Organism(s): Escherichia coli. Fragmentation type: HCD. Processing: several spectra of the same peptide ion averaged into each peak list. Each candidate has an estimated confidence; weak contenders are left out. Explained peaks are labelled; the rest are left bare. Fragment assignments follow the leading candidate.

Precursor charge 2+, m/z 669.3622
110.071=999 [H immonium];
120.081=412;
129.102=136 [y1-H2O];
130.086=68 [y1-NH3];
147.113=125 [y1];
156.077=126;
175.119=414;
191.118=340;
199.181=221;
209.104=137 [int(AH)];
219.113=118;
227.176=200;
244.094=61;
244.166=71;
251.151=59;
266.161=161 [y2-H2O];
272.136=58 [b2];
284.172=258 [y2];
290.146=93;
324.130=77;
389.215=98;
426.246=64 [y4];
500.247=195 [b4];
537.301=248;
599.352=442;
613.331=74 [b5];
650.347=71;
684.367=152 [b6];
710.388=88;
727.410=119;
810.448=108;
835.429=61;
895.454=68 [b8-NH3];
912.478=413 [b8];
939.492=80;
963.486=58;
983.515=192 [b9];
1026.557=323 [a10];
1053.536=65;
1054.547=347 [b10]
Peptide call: RDIDLALDAAHK
Confidence: 99%
Formula: C57H96N18O19 | Intensity explained: 51% | Backbone bonds with an ion: 8 of 11 | Protein match: Aldehyde dehydrogenase B (aldB, P37685) | Location: 62-73 | Organism: Escherichia coli | Order not fixed by the main ion series: R1-D2, I3-D4, L7-D8